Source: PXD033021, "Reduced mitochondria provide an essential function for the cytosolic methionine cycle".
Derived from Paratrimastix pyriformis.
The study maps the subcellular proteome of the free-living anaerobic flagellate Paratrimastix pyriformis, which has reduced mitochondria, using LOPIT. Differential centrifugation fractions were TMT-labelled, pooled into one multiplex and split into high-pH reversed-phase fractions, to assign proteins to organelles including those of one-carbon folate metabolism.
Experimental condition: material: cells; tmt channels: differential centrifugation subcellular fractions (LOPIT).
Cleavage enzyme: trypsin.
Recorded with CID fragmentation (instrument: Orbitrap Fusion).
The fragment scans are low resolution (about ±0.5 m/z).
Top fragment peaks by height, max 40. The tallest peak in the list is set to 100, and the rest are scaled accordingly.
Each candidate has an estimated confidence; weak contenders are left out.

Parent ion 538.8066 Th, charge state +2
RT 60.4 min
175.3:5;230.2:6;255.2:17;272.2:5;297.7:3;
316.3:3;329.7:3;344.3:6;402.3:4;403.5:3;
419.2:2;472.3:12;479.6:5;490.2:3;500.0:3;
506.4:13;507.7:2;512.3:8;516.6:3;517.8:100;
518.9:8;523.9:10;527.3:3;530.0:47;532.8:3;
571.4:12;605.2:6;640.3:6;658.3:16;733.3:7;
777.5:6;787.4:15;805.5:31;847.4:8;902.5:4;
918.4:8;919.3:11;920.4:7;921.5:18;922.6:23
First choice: (tmt)-NQVSFPR
Est. probability: 0.99
Calculated mass: 1075.5977 Da
Precursor mass error: +0.8 ppm
Matched intensity: 48%
Protein: Ribosomal protein L15 (PAPYR_7334, A0ABQ8UDB3)
Protein positions: 194-200
Taxon: Paratrimastix pyriformis
Observed mass: 1075.599 Da
Residues the ladder does not order: none
Explained peaks: 175.3 y1, 272.2 y2, 419.2 y3, 506.4 y4, 605.2 y5, 733.3 y6, 344.3 b1, 472.3 b2, 571.4 b3, 658.3 b4, 805.5 b5, 902.5 b6, 255.2 y2-NH3, 402.3 y3-NH3, 640.3 b4-H2O, 787.4 b5-H2O, 316.3 a1, 777.5 a5, 530.0 parent-H2O++